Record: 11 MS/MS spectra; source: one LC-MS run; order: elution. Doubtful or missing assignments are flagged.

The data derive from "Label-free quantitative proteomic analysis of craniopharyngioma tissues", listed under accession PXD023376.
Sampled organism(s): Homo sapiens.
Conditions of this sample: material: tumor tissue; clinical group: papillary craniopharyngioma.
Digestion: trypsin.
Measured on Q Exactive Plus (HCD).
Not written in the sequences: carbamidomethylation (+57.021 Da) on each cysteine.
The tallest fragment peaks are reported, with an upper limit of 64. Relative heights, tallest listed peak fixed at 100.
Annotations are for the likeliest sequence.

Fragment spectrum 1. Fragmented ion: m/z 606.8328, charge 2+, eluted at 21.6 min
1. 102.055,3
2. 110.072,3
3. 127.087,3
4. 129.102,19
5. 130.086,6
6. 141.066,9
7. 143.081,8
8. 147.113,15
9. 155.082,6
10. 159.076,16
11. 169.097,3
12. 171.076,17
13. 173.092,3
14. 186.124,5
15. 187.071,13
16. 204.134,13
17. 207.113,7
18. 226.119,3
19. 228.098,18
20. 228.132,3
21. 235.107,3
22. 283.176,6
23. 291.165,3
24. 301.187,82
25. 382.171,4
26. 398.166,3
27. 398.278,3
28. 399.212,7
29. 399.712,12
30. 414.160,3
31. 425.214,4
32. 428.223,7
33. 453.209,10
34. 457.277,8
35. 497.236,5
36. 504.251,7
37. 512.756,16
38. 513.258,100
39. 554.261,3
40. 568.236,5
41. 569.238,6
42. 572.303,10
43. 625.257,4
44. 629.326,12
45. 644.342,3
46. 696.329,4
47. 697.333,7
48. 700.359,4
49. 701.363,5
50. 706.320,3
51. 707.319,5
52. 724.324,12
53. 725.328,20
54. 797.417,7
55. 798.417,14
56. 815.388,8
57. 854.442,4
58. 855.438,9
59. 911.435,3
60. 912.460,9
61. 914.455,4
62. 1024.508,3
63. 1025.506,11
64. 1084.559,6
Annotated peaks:
imm E 102.055
y1-H2O 129.102
y1-NH3 130.086
b2-H2O 141.066
y1 147.113
b2 159.076
y3 291.165
Leading candidate: GTKPPLQEAGSK 0.50; or AAREILHAM[Oxidation]GK 0.05

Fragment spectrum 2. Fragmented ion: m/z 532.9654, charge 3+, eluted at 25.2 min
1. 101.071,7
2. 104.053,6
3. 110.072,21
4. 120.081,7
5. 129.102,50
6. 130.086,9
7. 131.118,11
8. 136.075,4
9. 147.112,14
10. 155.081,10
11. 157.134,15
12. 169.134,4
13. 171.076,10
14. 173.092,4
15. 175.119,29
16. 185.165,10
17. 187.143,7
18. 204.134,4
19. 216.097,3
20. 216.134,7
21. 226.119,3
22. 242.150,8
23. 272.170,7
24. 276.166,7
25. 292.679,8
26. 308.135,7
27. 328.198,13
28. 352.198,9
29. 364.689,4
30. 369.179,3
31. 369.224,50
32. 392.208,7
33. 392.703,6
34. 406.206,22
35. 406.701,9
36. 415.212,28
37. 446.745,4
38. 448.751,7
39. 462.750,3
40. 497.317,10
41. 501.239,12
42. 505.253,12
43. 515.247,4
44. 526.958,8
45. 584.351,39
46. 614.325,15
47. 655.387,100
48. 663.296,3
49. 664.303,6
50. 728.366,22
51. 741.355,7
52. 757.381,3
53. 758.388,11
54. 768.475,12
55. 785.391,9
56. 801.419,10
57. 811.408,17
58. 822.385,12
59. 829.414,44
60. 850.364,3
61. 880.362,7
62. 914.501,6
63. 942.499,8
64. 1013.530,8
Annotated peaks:
imm Q 101.071
y1 175.119
int. NT 216.097
int. SK 216.134
y2 272.170
y5^2 292.679
y6^2 328.198
y3-NH3 352.198
b6^2 364.689
y3 369.224
b7-H2O^2 406.206
b7-NH3^2 406.701
b7^2 415.212
b8-H2O^2 462.750
y4 497.317
b4 501.239
precursor-H2O^3 526.958
y5 584.351
b5 614.325
y6 655.387
b6 728.366
y7 768.475
a7 801.419
b7-H2O 811.408
b7 829.414
a8 914.501
b8 942.499
b9 1013.530
Leading candidate: SRQELNTIASKPPR 0.99

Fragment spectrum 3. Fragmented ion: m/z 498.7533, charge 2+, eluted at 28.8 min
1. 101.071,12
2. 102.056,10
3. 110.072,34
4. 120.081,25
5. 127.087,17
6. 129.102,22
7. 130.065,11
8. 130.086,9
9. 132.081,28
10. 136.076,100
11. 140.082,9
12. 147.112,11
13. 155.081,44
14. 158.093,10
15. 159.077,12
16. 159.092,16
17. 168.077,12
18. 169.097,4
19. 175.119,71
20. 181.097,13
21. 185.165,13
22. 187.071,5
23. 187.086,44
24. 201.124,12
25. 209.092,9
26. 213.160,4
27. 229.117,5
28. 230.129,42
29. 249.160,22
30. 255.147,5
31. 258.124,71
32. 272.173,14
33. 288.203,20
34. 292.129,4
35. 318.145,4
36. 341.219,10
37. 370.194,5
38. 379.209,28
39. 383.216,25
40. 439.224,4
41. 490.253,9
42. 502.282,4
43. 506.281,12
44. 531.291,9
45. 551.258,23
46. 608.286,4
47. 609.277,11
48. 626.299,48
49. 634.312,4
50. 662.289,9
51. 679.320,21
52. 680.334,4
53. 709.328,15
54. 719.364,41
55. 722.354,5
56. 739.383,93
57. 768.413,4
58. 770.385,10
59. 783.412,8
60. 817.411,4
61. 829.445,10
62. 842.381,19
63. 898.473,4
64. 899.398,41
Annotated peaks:
imm Q 101.071
imm H 110.072
y1-NH3 158.093
imm W 159.092
y1 175.119
a2 230.129
b2 258.124
y6^2 370.194
y3 383.216
y5-H2O 608.286
y5-NH3 609.277
y5 626.299
y6-NH3 722.354
y6 739.383
Leading candidate: AWLQDAHR 0.95

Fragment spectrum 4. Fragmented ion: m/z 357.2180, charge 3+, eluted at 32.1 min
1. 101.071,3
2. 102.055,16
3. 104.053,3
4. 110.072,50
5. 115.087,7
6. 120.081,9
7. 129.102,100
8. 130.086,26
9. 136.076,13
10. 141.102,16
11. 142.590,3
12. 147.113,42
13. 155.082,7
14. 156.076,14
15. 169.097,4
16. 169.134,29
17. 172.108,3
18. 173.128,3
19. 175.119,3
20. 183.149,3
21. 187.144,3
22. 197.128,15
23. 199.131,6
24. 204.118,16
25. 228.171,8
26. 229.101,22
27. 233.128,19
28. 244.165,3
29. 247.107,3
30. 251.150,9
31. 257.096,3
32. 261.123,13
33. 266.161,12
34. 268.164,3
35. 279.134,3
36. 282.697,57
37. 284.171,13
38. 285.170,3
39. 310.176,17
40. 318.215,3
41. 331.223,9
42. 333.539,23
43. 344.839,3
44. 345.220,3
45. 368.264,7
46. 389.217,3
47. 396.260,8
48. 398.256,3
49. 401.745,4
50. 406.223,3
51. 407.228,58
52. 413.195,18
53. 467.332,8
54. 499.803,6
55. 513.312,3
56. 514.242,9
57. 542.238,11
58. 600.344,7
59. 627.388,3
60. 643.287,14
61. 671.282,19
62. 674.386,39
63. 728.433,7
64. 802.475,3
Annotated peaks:
y1-H2O 129.102
y1-NH3 130.086
imm Y 136.076
a2 141.102
y1 147.113
b2 169.097
y3^2 204.118
b3 268.164
y2 310.176
y9^3 333.539
a4 368.264
y3-H2O 389.217
b4 396.260
y7^2 401.745
y3 407.228
y9^2 499.803
y6 674.386
y7 802.475
Leading candidate: APVKPGIPYK 0.99

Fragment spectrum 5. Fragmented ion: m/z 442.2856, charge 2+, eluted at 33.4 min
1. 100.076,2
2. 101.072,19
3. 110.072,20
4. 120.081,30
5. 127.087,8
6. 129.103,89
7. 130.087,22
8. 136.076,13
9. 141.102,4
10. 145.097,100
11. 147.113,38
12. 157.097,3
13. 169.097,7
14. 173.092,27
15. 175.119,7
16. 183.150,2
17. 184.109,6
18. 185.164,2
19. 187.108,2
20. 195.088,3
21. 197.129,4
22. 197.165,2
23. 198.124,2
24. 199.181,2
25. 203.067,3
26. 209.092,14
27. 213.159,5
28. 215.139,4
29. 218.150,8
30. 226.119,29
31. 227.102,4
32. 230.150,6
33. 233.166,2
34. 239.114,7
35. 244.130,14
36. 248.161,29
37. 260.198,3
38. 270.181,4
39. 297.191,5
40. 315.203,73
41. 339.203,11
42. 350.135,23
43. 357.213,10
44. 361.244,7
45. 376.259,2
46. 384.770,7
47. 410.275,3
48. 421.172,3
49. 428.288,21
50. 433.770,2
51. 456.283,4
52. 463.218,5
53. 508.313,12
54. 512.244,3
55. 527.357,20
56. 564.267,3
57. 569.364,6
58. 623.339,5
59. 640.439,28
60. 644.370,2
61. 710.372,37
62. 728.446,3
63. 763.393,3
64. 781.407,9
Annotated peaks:
y1-H2O 129.103
y1-NH3 130.087
y1 147.113
y2 218.150
b2-H2O 226.119
b2-NH3 227.102
b2 244.130
y3-H2O 297.191
y3 315.203
b3-H2O 339.203
b3 357.213
y7-NH3^2 376.259
y7^2 384.770
y4-H2O 410.275
y4 428.288
precursor-NH3^2 433.770
b4 456.283
y5 527.357
b5 569.364
y6 640.439
Leading candidate: DKLVLPAK 0.99
Another precursor seems to contribute: TASDFITK [z=2] - b2 173.092, y2 248.161, y3 361.244, y4 508.313, y5 623.339, y6 710.372, y7 781.407

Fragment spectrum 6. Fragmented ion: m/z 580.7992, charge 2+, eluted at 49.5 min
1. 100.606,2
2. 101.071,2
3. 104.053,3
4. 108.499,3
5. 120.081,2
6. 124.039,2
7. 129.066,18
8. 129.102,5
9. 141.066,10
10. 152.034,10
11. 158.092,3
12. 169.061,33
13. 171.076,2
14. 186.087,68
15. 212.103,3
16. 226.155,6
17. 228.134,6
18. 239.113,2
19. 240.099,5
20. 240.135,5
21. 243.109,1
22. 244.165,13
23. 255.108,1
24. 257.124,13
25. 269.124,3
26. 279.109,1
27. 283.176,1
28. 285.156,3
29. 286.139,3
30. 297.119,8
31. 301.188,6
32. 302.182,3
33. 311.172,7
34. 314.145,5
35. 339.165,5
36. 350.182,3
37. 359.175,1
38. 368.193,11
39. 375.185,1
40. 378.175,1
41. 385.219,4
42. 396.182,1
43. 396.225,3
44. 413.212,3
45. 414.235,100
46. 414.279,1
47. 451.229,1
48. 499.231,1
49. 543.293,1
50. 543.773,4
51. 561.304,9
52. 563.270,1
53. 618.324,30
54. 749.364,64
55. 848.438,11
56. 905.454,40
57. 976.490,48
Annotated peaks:
a1 101.071
y1-H2O 129.102
b2 228.134
b4-H2O 396.225
b4 414.235
b9-NH3^2 499.231
y5 618.324
Leading candidate: QVSVEEGERK 0.80

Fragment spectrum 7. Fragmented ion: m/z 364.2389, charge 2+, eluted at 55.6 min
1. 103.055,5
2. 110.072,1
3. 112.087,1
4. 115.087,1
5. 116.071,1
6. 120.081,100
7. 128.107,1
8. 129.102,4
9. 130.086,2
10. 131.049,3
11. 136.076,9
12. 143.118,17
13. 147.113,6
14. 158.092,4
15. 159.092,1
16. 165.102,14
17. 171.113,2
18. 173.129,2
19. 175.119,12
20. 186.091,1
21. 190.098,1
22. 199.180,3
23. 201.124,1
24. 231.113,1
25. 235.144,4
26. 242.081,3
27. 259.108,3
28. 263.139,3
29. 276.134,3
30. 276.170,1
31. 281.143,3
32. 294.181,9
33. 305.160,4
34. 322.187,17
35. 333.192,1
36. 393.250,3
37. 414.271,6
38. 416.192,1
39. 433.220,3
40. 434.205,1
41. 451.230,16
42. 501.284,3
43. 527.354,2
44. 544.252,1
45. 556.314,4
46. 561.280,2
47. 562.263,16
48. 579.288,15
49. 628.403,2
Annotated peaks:
y1-H2O 129.102
y1-NH3 130.086
y1 147.113
a2 173.129
b2 201.124
b4-H2O 393.250
y4 414.271
y5 527.354
y6 628.403
Leading candidate: VTLPGLK 0.90

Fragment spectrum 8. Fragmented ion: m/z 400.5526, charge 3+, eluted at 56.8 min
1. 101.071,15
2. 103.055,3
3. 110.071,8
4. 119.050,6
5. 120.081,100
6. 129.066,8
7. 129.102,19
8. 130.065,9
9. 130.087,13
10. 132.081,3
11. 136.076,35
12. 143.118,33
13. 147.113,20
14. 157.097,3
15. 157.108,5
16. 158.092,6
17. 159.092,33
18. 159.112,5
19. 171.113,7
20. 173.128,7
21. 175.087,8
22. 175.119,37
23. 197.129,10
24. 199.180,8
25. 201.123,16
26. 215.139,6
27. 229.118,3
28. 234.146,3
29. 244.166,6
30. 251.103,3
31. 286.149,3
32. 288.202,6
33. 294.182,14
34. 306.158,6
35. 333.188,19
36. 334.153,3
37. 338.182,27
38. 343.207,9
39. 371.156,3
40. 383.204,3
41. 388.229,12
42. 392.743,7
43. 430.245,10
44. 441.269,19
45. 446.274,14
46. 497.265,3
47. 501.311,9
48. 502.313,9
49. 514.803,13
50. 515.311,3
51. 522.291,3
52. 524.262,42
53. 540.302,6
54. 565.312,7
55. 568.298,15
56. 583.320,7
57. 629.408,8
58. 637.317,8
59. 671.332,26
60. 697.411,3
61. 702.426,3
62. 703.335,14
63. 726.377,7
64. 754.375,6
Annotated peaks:
y1-H2O 157.108
y1-NH3 158.092
imm W 159.092
y1 175.119
y3 333.188
y4 446.274
b4 497.265
a5 540.302
b5 568.298
b6 754.375
Leading candidate: RPWGAWLSAR 0.99

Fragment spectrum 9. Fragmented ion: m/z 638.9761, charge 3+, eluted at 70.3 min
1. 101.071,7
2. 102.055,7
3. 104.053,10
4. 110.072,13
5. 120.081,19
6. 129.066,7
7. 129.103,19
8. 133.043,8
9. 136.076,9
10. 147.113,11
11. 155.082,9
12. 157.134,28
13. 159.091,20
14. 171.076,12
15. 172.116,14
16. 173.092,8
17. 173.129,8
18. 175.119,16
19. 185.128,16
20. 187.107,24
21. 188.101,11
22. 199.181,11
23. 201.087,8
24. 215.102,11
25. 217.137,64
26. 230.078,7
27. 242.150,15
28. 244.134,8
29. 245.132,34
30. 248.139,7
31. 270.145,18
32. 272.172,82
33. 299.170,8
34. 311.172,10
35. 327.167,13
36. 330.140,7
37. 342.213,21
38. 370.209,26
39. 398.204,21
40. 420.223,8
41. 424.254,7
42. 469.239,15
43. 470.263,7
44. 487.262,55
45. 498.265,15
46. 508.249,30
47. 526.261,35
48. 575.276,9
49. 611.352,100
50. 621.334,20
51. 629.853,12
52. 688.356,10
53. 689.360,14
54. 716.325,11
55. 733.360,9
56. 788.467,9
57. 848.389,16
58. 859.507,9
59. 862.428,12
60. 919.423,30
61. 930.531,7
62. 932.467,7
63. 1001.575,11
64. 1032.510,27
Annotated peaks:
imm Q 101.071
imm H 110.072
imm F 120.081
imm C(cam) 133.043
y1 175.119
y5^2 244.134
b3-H2O 270.145
b6^2 311.172
y5 487.262
b6 621.334
y13^2 716.325
Leading candidate: SSLPVHVGQFCTDPGASR 0.60
Another precursor seems to contribute: MLLADQGQSWK [z=2] - y1 147.113, b2 245.132, y3 420.223, y6 733.360, y7 848.389, y8 919.423, y9 1032.510

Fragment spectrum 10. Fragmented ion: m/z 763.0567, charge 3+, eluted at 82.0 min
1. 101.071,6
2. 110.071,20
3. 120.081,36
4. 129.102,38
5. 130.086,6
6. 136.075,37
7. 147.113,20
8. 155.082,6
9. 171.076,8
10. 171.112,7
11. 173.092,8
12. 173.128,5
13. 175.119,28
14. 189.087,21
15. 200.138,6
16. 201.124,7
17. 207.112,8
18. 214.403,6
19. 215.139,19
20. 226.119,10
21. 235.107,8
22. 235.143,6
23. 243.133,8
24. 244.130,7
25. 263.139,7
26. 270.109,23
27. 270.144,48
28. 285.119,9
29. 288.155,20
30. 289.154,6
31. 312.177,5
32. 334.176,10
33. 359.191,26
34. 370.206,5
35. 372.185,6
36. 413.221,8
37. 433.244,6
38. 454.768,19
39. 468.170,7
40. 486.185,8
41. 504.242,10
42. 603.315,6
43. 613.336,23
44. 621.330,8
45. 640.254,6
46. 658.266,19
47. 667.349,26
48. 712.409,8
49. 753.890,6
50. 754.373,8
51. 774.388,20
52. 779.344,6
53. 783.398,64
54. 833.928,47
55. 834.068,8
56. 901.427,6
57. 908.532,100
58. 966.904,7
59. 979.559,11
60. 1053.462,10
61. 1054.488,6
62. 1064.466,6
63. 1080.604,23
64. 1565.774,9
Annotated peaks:
imm H 110.071
imm Y 136.075
int. PG 155.082
b2-H2O 171.076
int. VA 171.112
int. TA 173.092
int. VT-CO 173.128
y1 175.119
b2 189.087
int. VT 201.124
int. AY-CO 207.112
int. AY 235.107
int. YV-CO 235.143
int. YV 263.139
int. PGD 270.109
b3-H2O 270.144
b3 288.155
y2 312.177
int. VAY 334.176
b4 359.191
y3 413.221
int. VAYV 433.244
y8^2 454.768
int. PGDSE 486.185
b5-H2O 504.242
b6-H2O 603.315
y5 613.336
b6 621.330
y6 712.409
y15-H2O^2 774.388
y15^2 783.398
y16^2 833.928
y8 908.532
y9 979.559
y10 1080.604
y15 1565.774
Leading candidate: TSVAYVTPGDSETAPVVTVTHR 0.99

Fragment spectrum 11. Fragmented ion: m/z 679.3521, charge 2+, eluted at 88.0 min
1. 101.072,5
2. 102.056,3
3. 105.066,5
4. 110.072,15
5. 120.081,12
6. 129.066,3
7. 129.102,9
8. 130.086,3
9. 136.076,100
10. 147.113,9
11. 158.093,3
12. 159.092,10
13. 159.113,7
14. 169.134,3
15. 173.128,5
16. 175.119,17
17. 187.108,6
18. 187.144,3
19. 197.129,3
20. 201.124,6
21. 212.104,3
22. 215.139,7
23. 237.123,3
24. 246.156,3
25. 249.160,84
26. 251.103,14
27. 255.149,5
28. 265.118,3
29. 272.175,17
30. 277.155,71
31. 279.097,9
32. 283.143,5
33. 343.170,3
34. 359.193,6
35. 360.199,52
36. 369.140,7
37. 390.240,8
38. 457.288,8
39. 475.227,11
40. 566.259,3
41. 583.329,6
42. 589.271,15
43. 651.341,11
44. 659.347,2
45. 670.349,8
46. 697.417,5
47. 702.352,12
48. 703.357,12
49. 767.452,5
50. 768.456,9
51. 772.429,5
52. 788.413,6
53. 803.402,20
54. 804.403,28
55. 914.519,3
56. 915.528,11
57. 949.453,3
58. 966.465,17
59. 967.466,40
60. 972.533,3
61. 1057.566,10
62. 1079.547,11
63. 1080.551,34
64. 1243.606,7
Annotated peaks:
a1 101.072
imm E 102.056
y1-NH3 158.093
y1 175.119
b3-NH3 369.140
precursor-H2O^2 670.349
y6 788.413
y8 972.533
Leading candidate: QEQALLEEIER 0.90
Another precursor seems to contribute: IYLYTLNDNAR [z=2] - y2 246.156, b2 277.155, y3 360.199, b3 390.240, y4 475.227, y5 589.271, y6 702.352, y7 803.402, y8 966.465, y9 1079.547